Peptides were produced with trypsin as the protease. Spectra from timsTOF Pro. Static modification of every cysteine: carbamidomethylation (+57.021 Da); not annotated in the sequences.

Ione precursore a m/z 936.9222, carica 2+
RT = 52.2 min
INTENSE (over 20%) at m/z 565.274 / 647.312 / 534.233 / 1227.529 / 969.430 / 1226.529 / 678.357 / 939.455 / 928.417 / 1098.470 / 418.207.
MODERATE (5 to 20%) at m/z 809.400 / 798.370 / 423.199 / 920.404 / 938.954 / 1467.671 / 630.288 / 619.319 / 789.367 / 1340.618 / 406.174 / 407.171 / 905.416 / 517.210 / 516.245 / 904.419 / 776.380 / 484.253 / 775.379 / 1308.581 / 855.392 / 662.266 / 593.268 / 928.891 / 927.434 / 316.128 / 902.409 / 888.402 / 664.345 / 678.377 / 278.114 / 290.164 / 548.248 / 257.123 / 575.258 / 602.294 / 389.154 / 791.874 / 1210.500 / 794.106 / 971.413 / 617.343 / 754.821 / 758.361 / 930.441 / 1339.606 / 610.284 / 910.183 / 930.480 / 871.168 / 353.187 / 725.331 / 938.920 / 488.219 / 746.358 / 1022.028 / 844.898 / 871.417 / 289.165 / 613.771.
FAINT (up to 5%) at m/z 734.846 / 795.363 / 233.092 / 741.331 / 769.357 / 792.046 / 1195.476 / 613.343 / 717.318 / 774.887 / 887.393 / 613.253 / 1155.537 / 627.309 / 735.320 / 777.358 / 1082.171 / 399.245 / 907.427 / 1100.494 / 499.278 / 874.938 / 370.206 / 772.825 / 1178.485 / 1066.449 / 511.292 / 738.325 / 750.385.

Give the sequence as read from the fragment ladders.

The neutral mass is 1871.830 Da for the 2+ precursor at m/z 936.9222.

y-ion ladder, read starting at the C-terminus, from H2O plus a proton (19.018):
y2 289.165: +270.147 = a gap that could be N + R
y3 418.207: +129.042 = E
y4 565.274: +147.067 = F
y5 678.357: +113.083 = L/I
y6 809.400: +131.043 = M
y7 969.430: +160.030 = C(+57.02)
y8 1098.470: +129.040 = E
y9 1226.529: +128.059 = Q
y10 1339.606: +113.077 = L/I
y11 1467.671: +128.065 = Q
From the end of the y ladder to the whole peptide (MH+): 405.17 = an open gap

b ions read from the N-terminal end; the starting point is a proton (1.007):
b2 278.114: +277.107 = a gap that could be N + Y
b3 406.174: +128.060 = Q
b4 534.233: +128.059 = Q
b5 647.312: +113.079 = L/I
b6 775.379: +128.067 = Q
b7 904.419: +129.040 = E
b9 1195.476: +291.057 = a gap that could be C(+57.02) + M

What the steps support is <277.107>QQLQECMLFE<270.147>; they leave the rest open. L = Leu or Ile.

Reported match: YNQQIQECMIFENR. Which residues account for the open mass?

277.107: YN, 277.106 by calculation
270.147: NR, 270.144 by calculation
Its calculated mass is 1871.829 Da, and the precursor gives 1871.830.

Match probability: 0.99
Fragment annotation: 257.12 = internal QQ, 278.11 = b2+, 289.17 = y2+, 406.17 = b3+, 418.21 = y3+, 484.25 = internal NQQI, 517.21 = b4-NH3+, 534.23 = b4+, 548.25 = y4-NH3+, 565.27 = y4+, 613.77 = y9++, 619.32 = a5+, 630.29 = b5-NH3+, 647.31 = b5+, 678.36 = y5+, 725.33 = y11-H2O++, 758.36 = b6-NH3+, 775.38 = b6+, 776.38 = b6+ iso1, 789.37 = y12-H2O++, 798.37 = y12++, 809.40 = y6+, 855.39 = y13++, 887.39 = b7-NH3+, 904.42 = b7+, 928.42 = precursor-NH3++, 969.43 = y7+, 1098.47 = y8+, 1195.48 = b9+, 1226.53 = y9+, 1227.53 = y9+ iso1, 1308.58 = b10+, 1339.61 = y10+, 1467.67 = y11+